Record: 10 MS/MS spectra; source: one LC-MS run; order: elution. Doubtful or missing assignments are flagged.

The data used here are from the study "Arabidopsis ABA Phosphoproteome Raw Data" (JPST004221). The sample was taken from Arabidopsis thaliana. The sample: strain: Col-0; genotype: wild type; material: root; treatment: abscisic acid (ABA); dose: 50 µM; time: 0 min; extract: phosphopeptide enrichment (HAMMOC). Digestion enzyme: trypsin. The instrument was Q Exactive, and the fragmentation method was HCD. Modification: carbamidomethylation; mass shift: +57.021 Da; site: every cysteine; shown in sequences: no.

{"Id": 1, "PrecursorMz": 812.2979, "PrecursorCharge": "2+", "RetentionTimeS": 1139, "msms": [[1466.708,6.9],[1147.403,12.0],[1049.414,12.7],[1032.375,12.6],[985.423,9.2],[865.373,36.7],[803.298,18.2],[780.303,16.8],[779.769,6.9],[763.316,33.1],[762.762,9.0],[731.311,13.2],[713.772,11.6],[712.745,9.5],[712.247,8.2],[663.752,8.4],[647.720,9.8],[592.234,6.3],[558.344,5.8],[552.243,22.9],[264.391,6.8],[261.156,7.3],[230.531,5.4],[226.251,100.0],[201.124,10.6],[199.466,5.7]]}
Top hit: VTEM(ox)DS(ph)PSEGM(ox)SNK
Probability correct: 99%
Calculated mass: 1622.5841 Da
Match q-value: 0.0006
Precursor neutral mass: 1622.581 Da
Order not fixed by the main ion series: P7-E9, G10-S12, N13-K14
Fragment annotation: 201.124 b2; 261.156 y2; 552.243 y5; 592.234 b5; 647.720 y11^2+; 712.247 y12^2+; 712.745 y12^2+ M+1; 713.772 y13-H3PO4^2+; 762.762 y13^2+; 763.316 prec-H3PO4^2+; 780.303 prec-CH4SO^2+; 803.298 prec-H2O^2+; 865.373 y8; 1032.375 y9; 1049.414 y10-H3PO4; 1147.403 y10

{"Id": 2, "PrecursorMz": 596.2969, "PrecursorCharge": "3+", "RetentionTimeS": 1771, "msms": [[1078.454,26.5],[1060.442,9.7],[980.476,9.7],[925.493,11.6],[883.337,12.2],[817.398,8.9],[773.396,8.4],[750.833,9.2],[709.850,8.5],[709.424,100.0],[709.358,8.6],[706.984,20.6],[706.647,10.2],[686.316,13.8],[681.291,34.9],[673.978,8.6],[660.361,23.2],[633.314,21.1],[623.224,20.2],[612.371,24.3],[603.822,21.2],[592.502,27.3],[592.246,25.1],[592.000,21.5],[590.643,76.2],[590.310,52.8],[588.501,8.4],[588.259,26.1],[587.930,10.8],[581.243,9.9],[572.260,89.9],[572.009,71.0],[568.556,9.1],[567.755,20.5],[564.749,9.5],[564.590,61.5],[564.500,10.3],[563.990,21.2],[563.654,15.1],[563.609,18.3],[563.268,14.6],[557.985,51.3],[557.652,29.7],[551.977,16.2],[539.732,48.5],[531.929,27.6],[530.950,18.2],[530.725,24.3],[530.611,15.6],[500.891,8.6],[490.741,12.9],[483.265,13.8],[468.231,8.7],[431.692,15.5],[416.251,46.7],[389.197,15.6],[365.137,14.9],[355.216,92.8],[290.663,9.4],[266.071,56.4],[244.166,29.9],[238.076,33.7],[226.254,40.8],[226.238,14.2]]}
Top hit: KRS(ph)EPPSSEPPVPATK
Probability correct: 90%
Calculated mass: 1785.8662 Da
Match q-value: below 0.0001
Precursor neutral mass: 1785.869 Da
Order not fixed by the main ion series: K1-E4, P5-S7, S8-E9, P11-V12, P13-K16
Fragment annotation: 290.663 b5-H3PO4^2+; 355.216 y7^2+; 416.251 y4; 431.692 b7^2+; 483.265 b4-H3PO4; 490.741 b9-H3PO4^2+; 530.725 b9-H2O^2+; 539.732 b9^2+; 581.243 b4; 588.259 b10^2+; 603.822 y12^2+; 612.371 y6; 686.316 b12^2+; 709.424 y7; 925.493 y9; 980.476 b9-H3PO4; 1060.442 b9-H2O; 1078.454 b9

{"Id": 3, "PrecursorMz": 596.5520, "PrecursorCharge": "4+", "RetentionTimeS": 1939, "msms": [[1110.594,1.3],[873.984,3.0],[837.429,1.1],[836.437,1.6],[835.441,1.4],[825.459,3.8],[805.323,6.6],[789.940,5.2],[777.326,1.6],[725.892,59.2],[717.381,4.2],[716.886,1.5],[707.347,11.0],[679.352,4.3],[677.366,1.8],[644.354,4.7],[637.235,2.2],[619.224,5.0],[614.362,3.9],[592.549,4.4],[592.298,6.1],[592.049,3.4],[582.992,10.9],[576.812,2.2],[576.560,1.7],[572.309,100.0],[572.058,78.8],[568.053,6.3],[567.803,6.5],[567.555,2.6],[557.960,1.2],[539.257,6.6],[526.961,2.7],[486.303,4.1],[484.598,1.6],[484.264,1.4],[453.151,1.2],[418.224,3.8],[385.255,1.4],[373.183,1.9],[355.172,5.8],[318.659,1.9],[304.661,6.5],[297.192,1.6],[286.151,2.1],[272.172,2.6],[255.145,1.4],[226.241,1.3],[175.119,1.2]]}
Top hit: RES(ph)PSPAKPSRPSPSQQTIPR
Probability correct: 85%
Also possible: RESPS(ph)PAKPSRPSPSQQTIPR - 15%
The fragments leave the site open.
Calculated mass: 2382.1805 Da
Precursor neutral mass: 2382.179 Da
Order not fixed by the main ion series: R1-E2, P4-S5, S10-R11, P12-Q16
Fragment annotation under the best match: 175.119 y1; 255.145 y2-NH3; 272.172 y2; 286.151 b2; 297.192 internal-PAK; 318.659 b6-H3PO4^2+; 355.172 b3-H3PO4; 385.255 y3; 418.224 b8-H3PO4^2+; 453.151 b3; 484.264 y13^3+; 484.598 y13^3+ M+1; 486.303 y4; 526.961 y14^3+; 539.257 b5-H3PO4; 572.058 prec-H3PO4^4+; 572.309 prec-H3PO4^4+ M+1; 582.992 y16^3+; 592.049 prec-H2O^4+; 592.298 prec-NH3^4+; 592.549 prec-NH3^4+ M+1; 614.362 y5; 619.224 b5-H2O; 637.235 b5; 644.354 y18^3+; 677.366 y12^2+; 707.347 b7-H3PO4; 716.886 y13-H2O^2+; 717.381 y13-NH3^2+; 725.892 y13^2+; 777.326 a7; 789.940 y14^2+; 805.323 b7; 825.459 y15^2+; 835.441 b8-H3PO4; 836.437 b16-H3PO4^2+; 873.984 y16^2+; 1110.594 y10

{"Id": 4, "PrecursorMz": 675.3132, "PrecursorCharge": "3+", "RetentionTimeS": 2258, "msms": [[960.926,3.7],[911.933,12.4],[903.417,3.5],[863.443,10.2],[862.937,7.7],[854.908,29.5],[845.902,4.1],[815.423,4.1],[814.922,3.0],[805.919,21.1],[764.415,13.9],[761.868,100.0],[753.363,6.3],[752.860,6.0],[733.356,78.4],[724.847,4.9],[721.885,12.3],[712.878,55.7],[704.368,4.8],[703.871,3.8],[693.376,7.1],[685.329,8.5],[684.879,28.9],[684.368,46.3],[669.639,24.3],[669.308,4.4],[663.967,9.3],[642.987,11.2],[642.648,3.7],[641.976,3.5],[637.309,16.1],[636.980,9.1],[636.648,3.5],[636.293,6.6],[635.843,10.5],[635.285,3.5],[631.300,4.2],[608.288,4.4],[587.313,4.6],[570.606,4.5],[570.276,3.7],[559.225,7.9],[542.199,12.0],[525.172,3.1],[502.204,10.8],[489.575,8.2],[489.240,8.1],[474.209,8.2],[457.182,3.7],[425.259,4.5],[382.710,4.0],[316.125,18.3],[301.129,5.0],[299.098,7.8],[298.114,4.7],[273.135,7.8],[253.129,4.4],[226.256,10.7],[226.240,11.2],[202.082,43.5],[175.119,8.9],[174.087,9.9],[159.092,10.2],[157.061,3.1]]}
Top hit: NSNWGPPPSRS(ph)PNQHIR
Probability correct: 85%
Also possible: NSNWGPPPS(ph)RSPNQHIR - 15%
The fragments leave the site open.
Calculated mass: 2022.9174 Da
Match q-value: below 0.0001
Precursor neutral mass: 2022.918 Da
Order not fixed by the main ion series: N1-S2, P6-S11, P12-Q14, H15-I16
Fragment annotation under the best match: 159.092 imm. W; 174.087 a2; 175.119 y1; 202.082 b2; 273.135 internal-NW-CO; 298.114 b3-H2O; 299.098 b3-NH3; 301.129 internal-NW; 316.125 b3; 382.710 y6^2+; 425.259 y3; 474.209 a4; 502.204 b4; 542.199 b5-NH3; 559.225 b5; 570.276 y14^3+; 570.606 y14^3+ M+1; 587.313 y10-H3PO4^2+; 608.288 y15^3+; 635.843 y11-H3PO4^2+; 642.648 prec-H3PO4^3+; 669.308 prec-H2O^3+; 669.639 prec-NH3^3+; 684.368 y12-H3PO4^2+; 712.878 y13-H3PO4^2+; 724.847 y12-NH3^2+; 733.356 y12^2+; 752.860 y13-H2O^2+; 753.363 y13-H2O^2+ M+1; 761.868 y13^2+; 764.415 y6; 805.919 y14-H3PO4^2+; 845.902 y14-H2O^2+; 854.908 y14^2+; 862.937 y15-H3PO4^2+; 863.443 y15-H3PO4^2+ M+1; 903.417 y15-NH3^2+; 911.933 y15^2+

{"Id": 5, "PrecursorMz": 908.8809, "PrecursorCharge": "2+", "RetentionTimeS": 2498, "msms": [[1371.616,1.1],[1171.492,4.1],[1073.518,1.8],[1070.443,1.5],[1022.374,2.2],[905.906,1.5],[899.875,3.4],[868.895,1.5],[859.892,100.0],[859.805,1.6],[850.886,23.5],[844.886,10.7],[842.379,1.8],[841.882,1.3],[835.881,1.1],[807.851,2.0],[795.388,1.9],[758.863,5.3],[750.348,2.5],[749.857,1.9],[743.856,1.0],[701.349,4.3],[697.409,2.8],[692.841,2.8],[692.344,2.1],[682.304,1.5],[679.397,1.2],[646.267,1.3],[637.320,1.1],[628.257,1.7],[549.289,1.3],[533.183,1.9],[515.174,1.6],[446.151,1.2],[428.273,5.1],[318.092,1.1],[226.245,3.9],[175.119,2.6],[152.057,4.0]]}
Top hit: SDDQSITCDISS(ph)PRR
Probability correct: 85%
Also possible: SDDQSITCDIS(ph)SPRR - 15%
The fragments leave the site open.
Calculated mass: 1815.7459 Da
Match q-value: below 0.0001
Precursor neutral mass: 1815.747 Da
Order not fixed by the main ion series: S1-D2, C8-D9, S11-S12, P13-R14
Fragment annotation under the best match: 175.119 y1; 318.092 b3; 428.273 y3; 446.151 b4; 515.174 b5-H2O; 533.183 b5; 628.257 b6-H2O; 637.320 y11-H3PO4^2+; 646.267 b6; 682.304 y5; 697.409 y6-H3PO4; 701.349 y12-H3PO4^2+; 758.863 y13-H3PO4^2+; 795.388 y6; 807.851 y13^2+; 859.892 prec-H3PO4^2+; 899.875 prec-H2O^2+; 1022.374 b9; 1070.443 y8; 1073.518 y9-H3PO4; 1171.492 y9; 1371.616 y11

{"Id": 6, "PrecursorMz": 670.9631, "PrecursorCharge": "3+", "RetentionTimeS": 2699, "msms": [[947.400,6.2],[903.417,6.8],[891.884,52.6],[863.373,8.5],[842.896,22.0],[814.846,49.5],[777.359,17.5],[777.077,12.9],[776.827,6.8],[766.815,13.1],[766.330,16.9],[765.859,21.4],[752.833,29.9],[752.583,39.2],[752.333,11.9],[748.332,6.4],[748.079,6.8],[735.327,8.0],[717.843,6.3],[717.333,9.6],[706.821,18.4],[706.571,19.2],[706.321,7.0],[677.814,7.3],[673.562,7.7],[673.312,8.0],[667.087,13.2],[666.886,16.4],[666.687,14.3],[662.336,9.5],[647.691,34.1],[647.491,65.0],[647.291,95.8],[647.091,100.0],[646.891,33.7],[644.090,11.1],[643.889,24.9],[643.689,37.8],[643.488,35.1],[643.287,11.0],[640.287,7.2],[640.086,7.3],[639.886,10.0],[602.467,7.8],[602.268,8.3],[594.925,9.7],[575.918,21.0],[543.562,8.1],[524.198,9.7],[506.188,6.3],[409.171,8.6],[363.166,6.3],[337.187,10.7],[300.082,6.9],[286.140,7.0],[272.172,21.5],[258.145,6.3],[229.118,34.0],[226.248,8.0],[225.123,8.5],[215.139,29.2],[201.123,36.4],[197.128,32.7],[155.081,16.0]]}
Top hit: VEGPPPSYMQASDGRS(ph)PR
Probability correct: 70%
Also possible: VEGPPPSYMQAS(ph)DGRSPR - 15%
The fragments leave the site open.
Precursor neutral mass: 2009.867 Da
Fragment annotation under the best match: 201.123 a2; 229.118 b2; 258.145 a3; 272.172 y2; 286.140 b3; 575.918 y15^3+; 594.925 y16^3+; 717.333 y13-H3PO4^2+; 765.859 y14-H3PO4^2+; 814.846 y14^2+; 842.896 y16-H3PO4^2+; 863.373 y15^2+; 891.884 y16^2+; 947.400 y17-H2O^2+

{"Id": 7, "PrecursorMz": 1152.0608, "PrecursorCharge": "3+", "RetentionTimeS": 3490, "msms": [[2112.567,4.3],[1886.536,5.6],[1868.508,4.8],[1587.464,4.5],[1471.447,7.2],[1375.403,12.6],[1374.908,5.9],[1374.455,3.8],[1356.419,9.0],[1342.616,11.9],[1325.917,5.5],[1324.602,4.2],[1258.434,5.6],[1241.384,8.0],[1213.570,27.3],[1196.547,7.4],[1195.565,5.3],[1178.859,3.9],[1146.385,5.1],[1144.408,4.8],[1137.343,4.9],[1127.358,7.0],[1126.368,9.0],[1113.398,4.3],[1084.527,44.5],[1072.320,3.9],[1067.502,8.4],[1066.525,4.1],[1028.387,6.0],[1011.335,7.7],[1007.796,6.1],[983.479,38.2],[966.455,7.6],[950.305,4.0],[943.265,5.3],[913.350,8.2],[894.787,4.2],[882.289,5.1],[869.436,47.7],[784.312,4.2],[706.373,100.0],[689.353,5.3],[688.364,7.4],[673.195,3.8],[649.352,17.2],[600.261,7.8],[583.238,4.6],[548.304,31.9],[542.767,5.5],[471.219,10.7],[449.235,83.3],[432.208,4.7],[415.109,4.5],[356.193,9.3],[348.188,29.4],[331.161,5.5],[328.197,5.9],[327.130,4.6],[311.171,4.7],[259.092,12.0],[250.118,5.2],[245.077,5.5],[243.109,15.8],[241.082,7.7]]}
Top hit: ANGLDES(ph)DEDDDDDS(ph)DDEEETNYGTVTNSK
Probability correct: 99%
Calculated mass: 3453.1574 Da
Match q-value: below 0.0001
Precursor neutral mass: 3453.161 Da
Order not fixed by the main ion series: A1-G3, S7-D8, D14-E18, N28-K30
Fragment annotation: 241.082 internal-EE-H2O; 243.109 b3; 245.077 internal-DE; 259.092 internal-EE; 328.197 a4; 331.161 y3-NH3; 348.188 y3; 356.193 b4; 432.208 y4-NH3; 449.235 y4; 471.219 b5; 542.767 y10^2+; 548.304 y5; 583.238 b6-NH3; 600.261 b6; 649.352 y6; 688.364 y7-H2O; 689.353 y7-NH3; 706.373 y7; 784.312 b8-H3PO4; 869.436 y8; 882.289 b8; 913.350 b9-H3PO4; 966.455 y9-NH3; 983.479 y9; 1011.335 b9; 1028.387 b10-H3PO4; 1066.525 y10-H2O; 1067.502 y10-NH3; 1084.527 y10; 1146.385 prec-NH3^3+; 1195.565 y11-H2O; 1196.547 y11-NH3; 1213.570 y11; 1241.384 b11; 1258.434 b12-H3PO4; 1324.602 y12-H2O; 1342.616 y12; 1356.419 b12; 1471.447 b13; 2112.567 b18

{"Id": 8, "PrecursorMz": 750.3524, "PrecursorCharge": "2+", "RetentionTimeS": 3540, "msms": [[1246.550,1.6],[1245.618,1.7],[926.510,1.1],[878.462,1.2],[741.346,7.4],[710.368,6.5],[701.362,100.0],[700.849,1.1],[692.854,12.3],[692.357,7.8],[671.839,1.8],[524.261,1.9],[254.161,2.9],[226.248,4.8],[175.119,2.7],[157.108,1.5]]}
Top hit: RPFLHTGS(ph)WYR
Probability correct: 35%
Also possible: RPFIHTGS(ph)WYR - 35%; RPFLHT(ph)GSWYR - 15%
Precursor neutral mass: 1498.690 Da
Fragment annotation under the best match: 157.108 y1-H2O; 175.119 y1; 254.161 b2; 524.261 y3; 701.362 prec-H3PO4^2+; 741.346 prec-H2O^2+; 878.462 b8-H3PO4; 1245.618 y10-H3PO4; 1246.550 y9

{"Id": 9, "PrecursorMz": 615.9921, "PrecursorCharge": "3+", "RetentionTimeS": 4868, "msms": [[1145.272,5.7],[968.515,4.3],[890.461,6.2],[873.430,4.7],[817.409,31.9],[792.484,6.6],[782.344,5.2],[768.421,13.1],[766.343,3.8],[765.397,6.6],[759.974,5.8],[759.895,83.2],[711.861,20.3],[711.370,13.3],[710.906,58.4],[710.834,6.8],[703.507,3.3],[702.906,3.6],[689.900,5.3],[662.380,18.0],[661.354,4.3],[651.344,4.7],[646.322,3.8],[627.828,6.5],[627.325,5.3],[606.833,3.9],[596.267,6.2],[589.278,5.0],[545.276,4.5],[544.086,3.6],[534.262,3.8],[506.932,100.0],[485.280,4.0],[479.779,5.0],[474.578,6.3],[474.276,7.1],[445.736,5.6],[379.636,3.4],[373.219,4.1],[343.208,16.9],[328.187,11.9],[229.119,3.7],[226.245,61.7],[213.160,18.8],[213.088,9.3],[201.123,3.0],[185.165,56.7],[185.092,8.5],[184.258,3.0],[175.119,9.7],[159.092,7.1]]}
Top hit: VLDPPATYVPIRT(ph)PAR
Probability correct: 90%
Calculated mass: 1844.9550 Da
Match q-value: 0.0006
Precursor neutral mass: 1844.954 Da
Order not fixed by the main ion series: V1-L2, P5-A6, T7-V9, P10-T13, P14-A15
Fragment annotation: 175.119 y1; 185.092 internal-DP-CO; 185.165 a2; 201.123 internal-LD-CO; 213.088 internal-DP; 213.160 b2; 229.119 internal-LD; 328.187 b3; 343.208 y3; 445.736 y7^2+; 506.932 y13^3+; 545.276 y14^3+; 627.325 y10^2+; 627.828 y10^2+ M+1; 662.380 y12-H3PO4^2+; 710.906 y13-H3PO4^2+; 711.370 y12^2+; 759.895 y13^2+; 768.421 y14-H3PO4^2+; 792.484 y7-H3PO4; 817.409 y14^2+; 873.430 y7-NH3; 890.461 y7

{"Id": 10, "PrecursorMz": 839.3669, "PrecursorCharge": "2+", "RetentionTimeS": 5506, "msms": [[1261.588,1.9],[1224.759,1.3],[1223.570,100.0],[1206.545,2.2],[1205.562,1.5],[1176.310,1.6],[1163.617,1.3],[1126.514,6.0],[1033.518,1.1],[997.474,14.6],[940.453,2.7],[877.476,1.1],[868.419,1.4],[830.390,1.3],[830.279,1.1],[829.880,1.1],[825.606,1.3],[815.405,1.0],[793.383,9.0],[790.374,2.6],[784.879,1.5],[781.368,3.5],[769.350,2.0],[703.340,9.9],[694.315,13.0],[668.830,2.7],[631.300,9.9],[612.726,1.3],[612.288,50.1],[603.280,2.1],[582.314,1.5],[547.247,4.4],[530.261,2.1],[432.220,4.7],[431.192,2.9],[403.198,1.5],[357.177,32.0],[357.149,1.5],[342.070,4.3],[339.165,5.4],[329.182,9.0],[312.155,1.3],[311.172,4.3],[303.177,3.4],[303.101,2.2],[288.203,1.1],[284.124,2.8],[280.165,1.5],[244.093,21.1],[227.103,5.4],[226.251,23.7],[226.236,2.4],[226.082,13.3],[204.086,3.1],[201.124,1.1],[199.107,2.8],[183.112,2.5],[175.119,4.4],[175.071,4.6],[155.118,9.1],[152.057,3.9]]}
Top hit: SSS(ph)IPEGFVFDEQR
Probability correct: 90%
Calculated mass: 1676.7083 Da
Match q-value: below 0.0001
Precursor neutral mass: 1676.719 Da
Order not fixed by the main ion series: none
Fragment annotation: 175.071 b2; 175.119 y1; 199.107 internal-PE-CO; 227.103 internal-PE; 244.093 b3-H3PO4; 284.124 internal-PEG; 303.177 y2; 342.070 b3; 357.177 b4-H3PO4; 431.192 internal-PEGF; 432.220 y3; 530.261 internal-PEGFV; 547.247 y4; 603.280 y10-H2O^2+; 612.288 y10^2+; 668.830 y11^2+; 694.315 y5; 703.340 y12-H3PO4^2+; 790.374 prec-H3PO4^2+; 793.383 y6; 940.453 y7; 997.474 y8; 1126.514 y9; 1205.562 y10-H2O; 1206.545 y10-NH3; 1223.570 y10